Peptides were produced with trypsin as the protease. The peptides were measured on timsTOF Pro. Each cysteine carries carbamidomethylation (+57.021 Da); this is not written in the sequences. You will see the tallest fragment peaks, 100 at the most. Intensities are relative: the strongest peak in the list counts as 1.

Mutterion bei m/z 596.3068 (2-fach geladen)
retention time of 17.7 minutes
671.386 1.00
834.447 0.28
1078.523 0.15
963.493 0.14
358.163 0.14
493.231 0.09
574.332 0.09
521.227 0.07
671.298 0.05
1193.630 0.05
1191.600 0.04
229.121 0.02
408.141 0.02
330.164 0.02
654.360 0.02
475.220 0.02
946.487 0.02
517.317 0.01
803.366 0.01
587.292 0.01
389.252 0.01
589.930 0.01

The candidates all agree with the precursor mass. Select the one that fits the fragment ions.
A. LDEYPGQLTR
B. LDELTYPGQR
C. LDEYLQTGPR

Answer: A

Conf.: near certain
Assigned peaks:
| m/z | ion |
|---|---|
| 229.121 | b2 |
| 330.164 | a3 |
| 358.163 | b3 |
| 389.252 | y3 |
| 408.141 | int DEY |
| 493.231 | a4 |
| 517.317 | y4 |
| 521.227 | b4 |
| 574.332 | y5 |
| 654.360 | y6-NH3 |
| 671.386 | y6 |
| 803.366 | b7 |
| 834.447 | y7 |
| 963.493 | y8 |
| 1078.523 | y9 |
| 1191.600 | parent |